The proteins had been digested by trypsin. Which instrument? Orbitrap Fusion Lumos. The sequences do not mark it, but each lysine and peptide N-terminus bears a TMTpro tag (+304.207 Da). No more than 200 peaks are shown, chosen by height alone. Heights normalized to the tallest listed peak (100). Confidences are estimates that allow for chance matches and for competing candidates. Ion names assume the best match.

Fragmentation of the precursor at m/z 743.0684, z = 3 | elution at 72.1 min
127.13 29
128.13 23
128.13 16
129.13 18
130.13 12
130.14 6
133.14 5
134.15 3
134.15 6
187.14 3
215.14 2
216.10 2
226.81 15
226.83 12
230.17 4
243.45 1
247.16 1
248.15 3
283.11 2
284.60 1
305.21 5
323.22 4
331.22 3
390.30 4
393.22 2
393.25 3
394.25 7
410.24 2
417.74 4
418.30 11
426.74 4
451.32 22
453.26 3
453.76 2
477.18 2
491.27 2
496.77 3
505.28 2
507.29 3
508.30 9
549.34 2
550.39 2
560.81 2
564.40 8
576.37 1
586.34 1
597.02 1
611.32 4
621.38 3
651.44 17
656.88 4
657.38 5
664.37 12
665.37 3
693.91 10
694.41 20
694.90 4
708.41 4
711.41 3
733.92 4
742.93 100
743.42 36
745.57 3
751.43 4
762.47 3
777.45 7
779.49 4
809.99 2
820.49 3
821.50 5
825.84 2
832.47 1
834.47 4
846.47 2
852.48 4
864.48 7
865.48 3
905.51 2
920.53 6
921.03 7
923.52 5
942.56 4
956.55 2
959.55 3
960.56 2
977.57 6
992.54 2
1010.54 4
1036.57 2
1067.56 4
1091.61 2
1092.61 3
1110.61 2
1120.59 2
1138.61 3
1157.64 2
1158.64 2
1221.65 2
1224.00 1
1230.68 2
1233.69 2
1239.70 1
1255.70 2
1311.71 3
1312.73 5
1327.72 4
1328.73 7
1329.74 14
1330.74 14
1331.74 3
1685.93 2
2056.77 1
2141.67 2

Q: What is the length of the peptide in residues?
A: It has 14 residues.

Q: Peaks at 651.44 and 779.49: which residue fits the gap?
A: The residue matching the gap of 128.05 is glutamine (Q), residue mass 128.06.

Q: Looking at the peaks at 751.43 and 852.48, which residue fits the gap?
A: The observed gap, 101.05, agrees with the residue mass of threonine (T), 101.05.

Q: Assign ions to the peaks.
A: reporter ion 127.13; reporter ion 128.13; y1 451.32; b3 694.41; reporter ion 129.13; y3 651.44; reporter ion 128.13; reporter ion 130.13; b1 418.30; y2 564.40; reporter ion 134.15; reporter ion 130.14; reporter ion 133.14; cleaved tag 305.21; b6 923.52; y5 942.56; b5-H2O 834.47; b5 852.48; a1 390.30; y4 779.49; b4 751.43; b7 1010.54; reporter ion 134.15; b8 1138.61; y4-NH3 762.47; b6-H2O 905.51; b8-H2O 1120.59; a8 1110.61; b7-H2O 992.54; b9-CH4SO 1221.65

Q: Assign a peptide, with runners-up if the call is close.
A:
1) LFEGTASQM(ox)YQSLK 99%

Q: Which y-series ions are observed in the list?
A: y1, y2, y3, y4 and y5.

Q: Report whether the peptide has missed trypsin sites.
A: There are none.